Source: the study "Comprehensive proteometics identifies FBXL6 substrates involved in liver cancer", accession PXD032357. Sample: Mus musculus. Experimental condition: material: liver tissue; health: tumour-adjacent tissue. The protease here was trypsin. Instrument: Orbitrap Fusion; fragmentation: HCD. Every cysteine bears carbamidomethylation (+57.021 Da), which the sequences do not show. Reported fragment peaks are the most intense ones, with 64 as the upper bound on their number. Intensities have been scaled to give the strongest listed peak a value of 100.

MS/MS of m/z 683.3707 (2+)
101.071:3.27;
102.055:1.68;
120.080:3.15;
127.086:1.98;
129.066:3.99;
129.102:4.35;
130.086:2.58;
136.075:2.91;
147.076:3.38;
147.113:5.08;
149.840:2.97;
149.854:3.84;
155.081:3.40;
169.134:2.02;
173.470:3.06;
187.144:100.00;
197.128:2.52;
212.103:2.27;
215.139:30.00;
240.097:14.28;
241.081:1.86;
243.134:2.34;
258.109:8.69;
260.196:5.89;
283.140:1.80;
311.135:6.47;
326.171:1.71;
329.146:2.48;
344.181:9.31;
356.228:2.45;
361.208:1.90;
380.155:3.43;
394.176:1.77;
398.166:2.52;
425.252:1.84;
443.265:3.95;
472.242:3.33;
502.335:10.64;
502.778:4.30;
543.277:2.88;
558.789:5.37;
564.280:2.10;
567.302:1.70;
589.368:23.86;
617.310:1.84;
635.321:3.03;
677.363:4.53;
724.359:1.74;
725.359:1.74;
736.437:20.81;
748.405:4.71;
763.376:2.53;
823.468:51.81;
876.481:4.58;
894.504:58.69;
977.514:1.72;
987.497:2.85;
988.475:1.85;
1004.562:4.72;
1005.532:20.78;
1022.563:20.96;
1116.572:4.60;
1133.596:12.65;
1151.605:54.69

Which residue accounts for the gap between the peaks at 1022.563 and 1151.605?
Observed 129.042, residue mass 129.043, matched to glutamate (E).

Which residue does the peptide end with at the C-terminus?
The residue is lysine (K).

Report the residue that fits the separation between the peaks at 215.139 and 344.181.
The gap equals 129.042 and corresponds to glutamate (E), which has a residue mass of 129.043.

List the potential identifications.
1. TIEQASFSK(gg)LK 0.99

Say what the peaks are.
  147.113 y1
  260.196 y2
  502.335 y3
  589.368 y4
  736.437 y5
  823.468 y6
  894.504 y7
  1022.563 y8
  1151.605 y9
  215.139 b2
  344.181 b3
  472.242 b4
  543.277 b5
  129.102 y1-H2O
  130.086 y1-NH3
  1004.562 y8-H2O
  1005.532 y8-NH3
  502.778 y8-H2O 2+
  1133.596 y9-H2O
  567.302 y9-H2O 2+
  197.128 b2-H2O
  326.171 b3-H2O
  187.144 a2
  240.097 internal EQ-H2O
  243.134 internal IE
  258.109 internal EQ
  311.135 internal EQA-H2O
  329.146 internal EQA
  356.228 internal K(gg)L
  425.252 internal SK(gg)L-H2O
  443.265 internal SK(gg)L
  564.280 internal SFSK(gg)
  101.071 imm(Q)
  102.055 imm(E)
  120.080 imm(F)

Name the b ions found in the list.
b2, b3, b4 and b5.